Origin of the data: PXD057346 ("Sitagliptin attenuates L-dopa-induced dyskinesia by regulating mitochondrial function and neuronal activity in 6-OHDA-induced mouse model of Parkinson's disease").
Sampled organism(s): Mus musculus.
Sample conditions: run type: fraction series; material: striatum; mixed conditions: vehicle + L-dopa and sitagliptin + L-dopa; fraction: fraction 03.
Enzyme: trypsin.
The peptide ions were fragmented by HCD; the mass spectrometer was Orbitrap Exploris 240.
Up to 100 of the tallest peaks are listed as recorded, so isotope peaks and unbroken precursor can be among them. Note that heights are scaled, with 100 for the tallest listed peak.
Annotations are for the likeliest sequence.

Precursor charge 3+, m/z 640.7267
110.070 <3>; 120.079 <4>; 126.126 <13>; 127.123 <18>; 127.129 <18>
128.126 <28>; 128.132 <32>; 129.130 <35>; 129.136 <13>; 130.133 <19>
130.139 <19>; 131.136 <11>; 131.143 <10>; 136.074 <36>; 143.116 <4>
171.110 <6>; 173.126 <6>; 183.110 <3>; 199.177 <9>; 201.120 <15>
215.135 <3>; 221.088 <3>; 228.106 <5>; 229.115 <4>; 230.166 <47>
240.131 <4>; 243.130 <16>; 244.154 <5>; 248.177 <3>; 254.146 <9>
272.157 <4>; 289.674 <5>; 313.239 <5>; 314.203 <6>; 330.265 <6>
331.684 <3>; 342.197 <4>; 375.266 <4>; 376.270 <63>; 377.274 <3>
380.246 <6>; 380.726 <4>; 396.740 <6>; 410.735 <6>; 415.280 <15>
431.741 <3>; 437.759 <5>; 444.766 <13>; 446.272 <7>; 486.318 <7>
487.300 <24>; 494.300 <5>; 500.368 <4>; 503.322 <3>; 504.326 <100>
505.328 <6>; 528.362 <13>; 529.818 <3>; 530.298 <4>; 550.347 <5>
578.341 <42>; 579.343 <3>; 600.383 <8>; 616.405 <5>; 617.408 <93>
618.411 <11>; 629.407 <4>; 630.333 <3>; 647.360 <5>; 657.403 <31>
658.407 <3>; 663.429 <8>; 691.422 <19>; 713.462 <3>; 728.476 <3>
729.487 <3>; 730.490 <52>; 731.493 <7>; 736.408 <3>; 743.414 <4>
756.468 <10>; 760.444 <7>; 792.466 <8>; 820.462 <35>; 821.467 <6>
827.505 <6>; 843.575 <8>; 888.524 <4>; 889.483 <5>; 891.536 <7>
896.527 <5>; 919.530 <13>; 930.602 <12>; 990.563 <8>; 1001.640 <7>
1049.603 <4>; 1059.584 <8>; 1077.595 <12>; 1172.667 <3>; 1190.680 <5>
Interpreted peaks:
* 126.13 = tag reporter
* 127.12 = tag reporter
* 127.13 = tag reporter
* 128.13 = tag reporter
* 128.13 = tag reporter
* 129.13 = tag reporter
* 129.14 = tag reporter
* 130.13 = tag reporter
* 130.14 = tag reporter
* 131.14 = tag reporter
* 131.14 = tag reporter
* 136.07 = immonium Y
* 143.12 = internal VA-CO
* 171.11 = internal VA
* 173.13 = internal SL-CO
* 183.11 = internal SL-H2O
* 201.12 = internal SL
* 215.14 = internal LE-CO
* 221.09 = b2
* 229.12 = internal EV
* 230.17 = tag ion
* 243.13 = internal LE
* 244.15 = y2-NH3²⁺
* 254.15 = internal ASL-H2O
* 272.16 = internal ASL
* 289.67 = b3²⁺
* 314.20 = internal SLL
* 342.20 = internal LEV
* 376.27 = y1
* 377.27 = y1 13C
* 410.74 = b5²⁺
* 415.28 = internal GK[TMT6plex]
* 486.32 = y2-H2O
* 487.30 = y2-NH3
* 504.33 = y2
* 505.33 = y2 13C
* 528.36 = internal GK[TMT6plex]L
* 530.30 = b8-H2O²⁺
* 550.35 = a3
* 578.34 = b3
* 579.34 = b3 13C
* 600.38 = y3-NH3
* 617.41 = y3
* 618.41 = y3 13C
* 657.40 = internal GK[TMT6plex]LE
* 658.41 = internal GK[TMT6plex]LE 13C
* 663.43 = a4
* 691.42 = b4
* 713.46 = y4-NH3
* 730.49 = y4
* 731.49 = y4 13C
* 792.47 = a5
* 820.46 = b5
* 821.47 = b5 13C
* 843.58 = y5
* 891.54 = a6
* 919.53 = b6
* 930.60 = y6
* 990.56 = b7
* 1001.64 = y7
* 1049.60 = a8
* 1059.58 = b8-H2O
* 1077.60 = b8
* 1172.67 = b9-H2O
* 1190.68 = b9
Plausible peptides:
1) YGK[TMT6plex]LEVASLLLQK[TMT6plex] 0.99
Modifications: a TMT 6/10/11-plex tag on K3 and a TMT 6/10/11-plex tag on K13
Explained intensity: 86%
Bond coverage: 11 of 12
From protein: Ankyrin-3 (Ank3, G5E8K5)
Residues: 558-570
Measured neutral mass: 1919.158 Da
Residues the ladder does not order: Y1-G2